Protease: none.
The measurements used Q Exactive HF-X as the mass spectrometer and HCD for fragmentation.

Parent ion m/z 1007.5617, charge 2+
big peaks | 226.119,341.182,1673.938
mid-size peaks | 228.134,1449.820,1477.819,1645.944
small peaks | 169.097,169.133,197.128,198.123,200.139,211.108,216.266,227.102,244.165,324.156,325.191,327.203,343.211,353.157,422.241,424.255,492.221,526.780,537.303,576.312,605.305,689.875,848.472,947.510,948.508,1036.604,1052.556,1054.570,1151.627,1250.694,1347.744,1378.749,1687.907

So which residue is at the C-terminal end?
Proline (P).

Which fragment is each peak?
341.18 -> y3 +PQP; 537.30 -> y5 +PV; 1687.91 -> y15; 228.13 -> b2 +VQ; 327.20 -> b3 +V; 424.26 -> b4 +P; 1054.57 -> b9; 1151.63 -> b10 +P; 576.31 -> b10^2; 1250.69 -> b11 +V; 1378.75 -> b12 +Q; 689.88 -> b12^2; 1477.82 -> b13 +V; 1673.94 -> b15 +PV; 226.12 -> y2-H2O; 227.10 -> y2-NH3; 324.16 -> y3-NH3; 422.24 -> y4-H2O; 211.11 -> b2-NH3; 200.14 -> a2; 1449.82 -> a13; 1645.94 -> a15; 169.13 -> internal-VP-CO; 197.13 -> internal-VP

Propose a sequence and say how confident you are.
VQVPVDRPYPVQVPVPQP, 99%